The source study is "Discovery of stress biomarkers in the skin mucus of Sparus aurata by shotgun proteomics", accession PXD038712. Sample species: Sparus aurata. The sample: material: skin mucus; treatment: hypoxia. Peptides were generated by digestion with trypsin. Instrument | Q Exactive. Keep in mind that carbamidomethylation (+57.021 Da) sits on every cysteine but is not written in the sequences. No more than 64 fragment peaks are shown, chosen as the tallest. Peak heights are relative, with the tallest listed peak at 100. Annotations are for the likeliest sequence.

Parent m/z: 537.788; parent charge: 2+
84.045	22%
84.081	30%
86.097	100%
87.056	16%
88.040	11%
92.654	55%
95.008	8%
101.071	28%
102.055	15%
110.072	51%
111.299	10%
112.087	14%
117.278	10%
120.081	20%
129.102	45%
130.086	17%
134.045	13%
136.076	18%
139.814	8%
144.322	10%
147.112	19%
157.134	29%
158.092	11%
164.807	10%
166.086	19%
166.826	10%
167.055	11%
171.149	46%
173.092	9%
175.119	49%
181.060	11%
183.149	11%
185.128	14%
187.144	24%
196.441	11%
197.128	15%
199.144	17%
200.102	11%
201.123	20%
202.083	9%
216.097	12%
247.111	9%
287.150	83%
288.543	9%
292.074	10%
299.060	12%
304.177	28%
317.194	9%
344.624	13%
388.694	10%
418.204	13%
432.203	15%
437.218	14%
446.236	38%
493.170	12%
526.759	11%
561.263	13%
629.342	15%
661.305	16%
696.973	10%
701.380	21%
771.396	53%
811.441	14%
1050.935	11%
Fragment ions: {"y1+": 175.119, "y3+": 317.194, "y4+": 446.236, "y5+": 561.263, "y7+": 771.396, "b2+": 304.177, "b5+": 629.342, "y1-NH3+": 158.092, "b2-NH3+": 287.150, "immonium E-H2O": 84.045, "immonium L/I": 86.097, "immonium D": 88.040, "immonium E": 102.055, "immonium R-NH3": 112.087, "immonium F": 120.081}
Best match: FRPIDEAAR - secure, 99%
PTMs: none
Elemental formula: C47H75N15O14
Bonds covered: 5 of 8
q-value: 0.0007
Neutral mass: 1073.561 Da
Order not shown by the fragments: F1-R2, P3-I4